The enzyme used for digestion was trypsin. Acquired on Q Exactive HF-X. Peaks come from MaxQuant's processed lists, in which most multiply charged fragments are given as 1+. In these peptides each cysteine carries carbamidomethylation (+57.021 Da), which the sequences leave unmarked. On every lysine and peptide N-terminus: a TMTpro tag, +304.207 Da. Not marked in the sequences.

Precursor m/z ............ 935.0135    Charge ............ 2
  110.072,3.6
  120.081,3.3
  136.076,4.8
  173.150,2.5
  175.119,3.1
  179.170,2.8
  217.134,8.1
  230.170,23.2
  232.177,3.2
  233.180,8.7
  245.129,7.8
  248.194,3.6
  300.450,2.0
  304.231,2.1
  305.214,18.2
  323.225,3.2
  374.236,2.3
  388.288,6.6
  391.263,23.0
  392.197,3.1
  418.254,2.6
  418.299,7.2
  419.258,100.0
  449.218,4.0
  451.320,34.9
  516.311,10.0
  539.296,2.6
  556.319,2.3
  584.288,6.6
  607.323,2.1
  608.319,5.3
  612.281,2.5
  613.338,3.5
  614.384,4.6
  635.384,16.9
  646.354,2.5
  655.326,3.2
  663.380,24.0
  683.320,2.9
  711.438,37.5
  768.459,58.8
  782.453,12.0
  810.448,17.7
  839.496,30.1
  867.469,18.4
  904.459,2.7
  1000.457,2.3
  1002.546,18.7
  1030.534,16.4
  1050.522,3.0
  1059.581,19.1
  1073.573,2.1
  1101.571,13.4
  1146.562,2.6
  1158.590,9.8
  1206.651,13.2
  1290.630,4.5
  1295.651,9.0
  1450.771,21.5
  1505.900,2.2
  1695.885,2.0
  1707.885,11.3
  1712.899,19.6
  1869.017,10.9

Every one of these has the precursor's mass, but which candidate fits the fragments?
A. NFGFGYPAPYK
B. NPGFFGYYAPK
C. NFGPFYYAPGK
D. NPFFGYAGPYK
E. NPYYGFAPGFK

D; NPFFGYAGPYK. Ion types: b and y; matched: 6 for A, 6 for B, 7 for C, 16 for D and 4 for E.

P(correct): 99%
Peaks accounted for: y1 451.320, y2 614.384, y3 711.438, y4 768.459, y5 839.496, y7 1059.581, y8 1206.651, y10 1450.771, b1 419.258, b2 516.311, b3 663.380, b4 810.448, b5 867.469, b6 1030.534, b7 1101.571, b8 1158.590, b3-NH3 646.354, a1 391.263, a3 635.384, a4 782.453, a7 1073.573, prec 1869.017, internal PF-CO 217.134, internal PF 245.129, internal PFF 392.197, internal PFFG 449.218, internal PFFGY 612.281, internal PFFGYA 683.320, immonium F 120.081, immonium Y 136.076, intact tag 305.214